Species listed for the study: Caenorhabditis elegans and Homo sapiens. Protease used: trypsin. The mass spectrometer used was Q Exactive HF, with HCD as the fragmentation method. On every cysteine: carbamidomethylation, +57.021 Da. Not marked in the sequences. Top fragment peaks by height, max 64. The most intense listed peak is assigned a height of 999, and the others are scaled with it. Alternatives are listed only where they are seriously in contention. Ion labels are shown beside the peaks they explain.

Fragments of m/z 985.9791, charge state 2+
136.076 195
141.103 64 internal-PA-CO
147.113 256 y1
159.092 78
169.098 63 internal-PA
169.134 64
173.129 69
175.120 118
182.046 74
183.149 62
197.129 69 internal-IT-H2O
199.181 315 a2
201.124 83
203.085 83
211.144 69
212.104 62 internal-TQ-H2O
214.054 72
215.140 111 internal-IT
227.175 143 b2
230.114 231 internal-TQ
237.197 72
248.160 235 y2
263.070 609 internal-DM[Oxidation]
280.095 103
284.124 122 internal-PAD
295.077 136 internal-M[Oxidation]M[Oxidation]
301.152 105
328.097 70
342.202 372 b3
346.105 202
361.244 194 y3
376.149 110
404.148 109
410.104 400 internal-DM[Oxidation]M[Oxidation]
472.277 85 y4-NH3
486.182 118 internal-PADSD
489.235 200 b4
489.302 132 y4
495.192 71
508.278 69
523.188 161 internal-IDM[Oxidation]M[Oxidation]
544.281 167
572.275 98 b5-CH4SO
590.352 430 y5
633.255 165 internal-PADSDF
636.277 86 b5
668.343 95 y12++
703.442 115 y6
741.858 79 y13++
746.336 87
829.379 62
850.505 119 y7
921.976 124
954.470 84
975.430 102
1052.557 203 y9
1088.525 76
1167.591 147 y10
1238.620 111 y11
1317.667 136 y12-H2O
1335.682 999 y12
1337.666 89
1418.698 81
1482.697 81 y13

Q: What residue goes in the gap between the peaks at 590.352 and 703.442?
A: Taking the difference yields 113.090, in agreement with leucine or isoleucine (L/I), residue mass 113.084.

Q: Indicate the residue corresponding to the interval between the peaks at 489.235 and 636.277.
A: Taking the difference yields 147.042, in agreement with methionine (M) with oxidation, residue mass 147.035.

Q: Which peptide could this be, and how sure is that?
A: LIDM[Oxidation]M[Oxidation]PADSDFITQLTK
Probability: 99%

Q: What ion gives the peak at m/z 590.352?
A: m/z 590.352 is labelled y5, which refers to the last 5 residues (TQLTK), charge 1+.